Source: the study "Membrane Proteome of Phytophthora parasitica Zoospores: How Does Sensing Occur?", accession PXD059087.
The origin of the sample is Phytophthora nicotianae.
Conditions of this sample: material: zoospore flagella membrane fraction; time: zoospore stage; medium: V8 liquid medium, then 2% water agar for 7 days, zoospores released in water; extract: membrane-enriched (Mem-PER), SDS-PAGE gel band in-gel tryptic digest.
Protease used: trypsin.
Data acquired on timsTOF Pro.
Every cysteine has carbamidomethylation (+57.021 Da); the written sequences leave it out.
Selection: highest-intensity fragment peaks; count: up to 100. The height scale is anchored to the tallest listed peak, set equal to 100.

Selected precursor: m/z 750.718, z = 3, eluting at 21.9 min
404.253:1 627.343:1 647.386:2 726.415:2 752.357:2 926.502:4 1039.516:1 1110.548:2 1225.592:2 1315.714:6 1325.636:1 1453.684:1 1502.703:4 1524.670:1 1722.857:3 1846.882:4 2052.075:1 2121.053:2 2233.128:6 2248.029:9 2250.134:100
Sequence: KADNVVVAEVDADNYKDLGSK, probability 90%
PTMs: none | Formula: C96H156N26O36 | Calculated monoisotopic mass: 2249.1176 Da | Precursor neutral mass: 2249.132 Da | Order not fixed by the main ion series: K1-V5, D13-D17, L18-K21
Annotation:
  404.25 y4
  627.34 b6
  726.42 b7
  926.50 b9
  1039.52 y9
  1110.55 y10
  1225.59 y11
  1453.68 y13
  1722.86 y16
  1846.88 b17
  2250.13 p